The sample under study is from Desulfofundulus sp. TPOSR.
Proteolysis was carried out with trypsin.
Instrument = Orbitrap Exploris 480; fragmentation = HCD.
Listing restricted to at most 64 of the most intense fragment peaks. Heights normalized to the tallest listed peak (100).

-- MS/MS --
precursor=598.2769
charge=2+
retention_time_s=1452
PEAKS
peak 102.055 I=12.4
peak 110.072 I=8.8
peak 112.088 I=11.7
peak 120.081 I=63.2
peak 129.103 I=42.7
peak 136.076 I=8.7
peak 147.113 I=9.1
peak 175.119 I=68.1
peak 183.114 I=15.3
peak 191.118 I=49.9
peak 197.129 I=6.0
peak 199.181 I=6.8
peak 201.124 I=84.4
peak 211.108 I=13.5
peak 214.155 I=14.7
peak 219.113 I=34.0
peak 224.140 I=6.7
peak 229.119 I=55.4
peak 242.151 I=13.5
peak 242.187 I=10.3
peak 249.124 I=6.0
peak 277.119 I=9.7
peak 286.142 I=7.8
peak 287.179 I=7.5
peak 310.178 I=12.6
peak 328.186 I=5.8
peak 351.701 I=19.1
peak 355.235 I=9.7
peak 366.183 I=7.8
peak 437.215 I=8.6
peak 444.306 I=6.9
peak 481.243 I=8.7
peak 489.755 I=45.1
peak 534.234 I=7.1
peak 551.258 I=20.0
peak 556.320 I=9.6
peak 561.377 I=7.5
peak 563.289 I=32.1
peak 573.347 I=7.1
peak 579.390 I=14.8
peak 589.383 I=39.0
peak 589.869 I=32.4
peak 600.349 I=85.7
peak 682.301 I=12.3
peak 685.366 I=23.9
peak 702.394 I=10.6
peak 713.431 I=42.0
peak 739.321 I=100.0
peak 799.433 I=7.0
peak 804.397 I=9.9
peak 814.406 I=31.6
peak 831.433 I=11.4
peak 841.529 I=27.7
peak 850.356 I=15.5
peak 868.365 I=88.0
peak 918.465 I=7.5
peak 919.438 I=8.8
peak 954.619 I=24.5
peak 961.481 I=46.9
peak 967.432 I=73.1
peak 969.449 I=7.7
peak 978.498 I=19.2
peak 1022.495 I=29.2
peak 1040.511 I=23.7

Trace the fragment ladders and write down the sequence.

Precursor m/z 598.2769 at 2+ works out to 1194.539 Da neutral mass.

y ladder, read from the C-terminal end, beginning with water plus a proton (19.018):
y1 175.119: +156.101 = R
y3 437.215: +262.096 = possibly D + F, or M + M
y4 551.258: +114.043 = N
y5 682.301: +131.043 = M
y6 739.321: +57.020 = G
y7 868.365: +129.044 = E
y8 967.432: +99.067 = V
How far from the last y ion to MH+? 228.11 = possibly D + L/I, or E + V

b ladder from the N-terminus, baseline proton = 1.007:
b2 229.119: +228.112 = possibly D + L/I, or E + V, or M + P
b3 328.186: +99.067 = V

So far the sequence reads <gap 228.112>VEGMN<gap 262.096>R, with masses in place of the unread parts.

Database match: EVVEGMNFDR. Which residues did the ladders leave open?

EV accounts for the 228.112 gap (calc. 228.111).
FD accounts for the 262.096 gap (calc. 262.095).
The peptide's calculated mass is 1194.534 Da.

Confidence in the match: firm
Matched peaks: 102.055 a1; 112.088 imm. R-NH3; 120.081 imm. F; 175.119 y1; 201.124 a2; 211.108 b2-H2O; 229.119 b2; 286.142 int. VEG; 310.178 b3-H2O; 328.186 b3; 437.215 y3; 534.234 y4-NH3; 551.258 y4; 682.301 y5; 739.321 y6; 850.356 y7-H2O; 868.365 y7; 967.432 y8